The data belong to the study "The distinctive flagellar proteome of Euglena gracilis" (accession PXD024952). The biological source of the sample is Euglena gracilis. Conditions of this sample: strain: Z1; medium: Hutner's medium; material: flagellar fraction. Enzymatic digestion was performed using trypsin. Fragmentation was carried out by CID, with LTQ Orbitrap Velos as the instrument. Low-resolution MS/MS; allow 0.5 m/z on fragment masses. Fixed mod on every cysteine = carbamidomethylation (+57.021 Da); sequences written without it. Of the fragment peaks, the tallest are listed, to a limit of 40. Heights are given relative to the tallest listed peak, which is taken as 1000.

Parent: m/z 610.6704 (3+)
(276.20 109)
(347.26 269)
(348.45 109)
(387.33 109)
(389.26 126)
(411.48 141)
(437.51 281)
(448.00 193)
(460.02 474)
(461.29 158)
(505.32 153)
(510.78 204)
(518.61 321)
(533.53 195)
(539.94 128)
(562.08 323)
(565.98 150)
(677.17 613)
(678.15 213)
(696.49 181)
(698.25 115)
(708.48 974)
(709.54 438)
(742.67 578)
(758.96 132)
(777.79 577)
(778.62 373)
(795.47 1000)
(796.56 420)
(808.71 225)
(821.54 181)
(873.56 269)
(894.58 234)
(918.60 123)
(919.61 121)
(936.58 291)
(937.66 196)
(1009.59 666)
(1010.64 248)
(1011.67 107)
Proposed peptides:
#1 VPTPDVSVVDLTFLAEK, 99%
Modifications: none
Calculated monoisotopic mass: 1828.9822 Da
Precursor error: +3.9 ppm
Matched intensity: 71%
Bonds covered: 7 of 16
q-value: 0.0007
Protein: Glyceraldehyde-3-phosphate dehydrogenase (gapC, Q43311)
Location: 250-266
Neutral mass: 1828.989 Da
Stretches of unproven order: V1-S7, T12-L14, E16-K17
Labelled peaks: {"y2": 276.20, "y3": 347.26, "y6": 708.48, "y7": 821.54, "y7^2": 411.48, "y8": 936.58, "y9^2": 518.61, "b7": 696.49, "b8": 795.47, "b9": 894.58, "b9^2": 448.00, "b10": 1009.59, "b10^2": 505.32, "b11^2": 562.08, "b14^2": 742.67, "b15^2": 777.79, "y8-H2O": 918.60, "b8-H2O^2": 389.26, "b13-H2O^2": 677.17, "y6 M+1": 709.54, "b8 M+1": 796.56, "y8 M+1": 937.66, "b10 M+1": 1010.64}